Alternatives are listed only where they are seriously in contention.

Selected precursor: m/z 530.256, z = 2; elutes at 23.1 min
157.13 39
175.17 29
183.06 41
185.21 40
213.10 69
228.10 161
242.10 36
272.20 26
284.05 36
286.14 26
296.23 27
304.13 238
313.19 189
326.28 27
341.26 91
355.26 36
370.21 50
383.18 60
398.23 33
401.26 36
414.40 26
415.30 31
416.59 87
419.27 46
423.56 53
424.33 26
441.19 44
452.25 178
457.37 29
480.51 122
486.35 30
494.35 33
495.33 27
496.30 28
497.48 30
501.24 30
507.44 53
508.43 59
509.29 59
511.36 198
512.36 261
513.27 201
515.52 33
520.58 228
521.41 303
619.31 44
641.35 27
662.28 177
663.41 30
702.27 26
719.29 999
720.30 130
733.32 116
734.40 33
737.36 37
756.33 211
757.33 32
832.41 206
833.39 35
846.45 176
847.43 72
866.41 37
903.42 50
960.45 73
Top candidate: VGALGQDDER (prob. 0.99)
Molecular formula: C42H70N14O18 | Calculated mass: 1058.4993 Da | Backbone bonds with an ion: 8 of 9 | Observed mass: 1058.497 Da | Residues whose order the peaks leave open: Q6-D7
Peak labels: y1 at 175.17, y2 at 304.13, y3 at 419.27, y5 at 662.28, y6 at 719.29, y7 at 832.41, y7 2+ at 416.59, y8 at 903.42, y8 2+ at 452.25, y9 at 960.45, b3 at 228.10, b4 at 341.26, b5 at 398.23, b7 at 641.35, b8 at 756.33, y2-H2O at 286.14, y3-H2O at 401.26, y6-NH3 at 702.27, a4 at 313.19, a5 at 370.21, precursor-H2O 2+ at 521.41, y5 M+1 at 663.41, y6 M+1 at 720.30, b8 M+1 at 757.33, y7 M+1 at 833.39

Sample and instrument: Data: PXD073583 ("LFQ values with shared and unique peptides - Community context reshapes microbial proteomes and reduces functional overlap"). Conditions of this sample: medium: YCFA medium. The protease used was trypsin. The technique used to fragment the peptides was CID. Fragments were measured at unit resolution, so match them within 0.5 m/z.